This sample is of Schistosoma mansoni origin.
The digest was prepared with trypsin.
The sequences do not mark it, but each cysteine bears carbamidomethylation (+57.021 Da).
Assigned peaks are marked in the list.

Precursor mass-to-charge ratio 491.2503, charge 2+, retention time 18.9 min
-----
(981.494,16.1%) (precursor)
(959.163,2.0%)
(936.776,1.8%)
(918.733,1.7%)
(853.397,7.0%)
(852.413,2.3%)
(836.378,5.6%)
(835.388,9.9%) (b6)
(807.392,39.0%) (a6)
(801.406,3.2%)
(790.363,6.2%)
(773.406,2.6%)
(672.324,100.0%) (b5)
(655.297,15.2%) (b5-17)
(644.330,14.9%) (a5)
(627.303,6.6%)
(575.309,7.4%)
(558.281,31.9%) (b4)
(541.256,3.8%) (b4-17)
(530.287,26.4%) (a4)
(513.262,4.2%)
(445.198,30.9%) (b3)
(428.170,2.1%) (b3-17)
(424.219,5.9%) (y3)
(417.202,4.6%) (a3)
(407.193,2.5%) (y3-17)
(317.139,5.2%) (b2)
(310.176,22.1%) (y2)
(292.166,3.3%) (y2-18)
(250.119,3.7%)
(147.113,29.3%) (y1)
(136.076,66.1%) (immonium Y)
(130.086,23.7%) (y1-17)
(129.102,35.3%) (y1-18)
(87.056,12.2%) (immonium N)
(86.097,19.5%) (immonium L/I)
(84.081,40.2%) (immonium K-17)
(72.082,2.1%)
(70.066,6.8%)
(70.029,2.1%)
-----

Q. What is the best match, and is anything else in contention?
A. RCQLNYK
Match confidence: 99%

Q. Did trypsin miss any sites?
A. Number missed: 1, directly after R1.

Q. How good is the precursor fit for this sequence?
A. Calc. m/z 491.2504, error -0.1 ppm.

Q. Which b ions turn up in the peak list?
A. b2, b3, b4, b5 and b6.

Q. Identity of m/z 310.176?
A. The ion observed at m/z 310.176 is y2. It represents the last 2 residues (YK), charge 1+.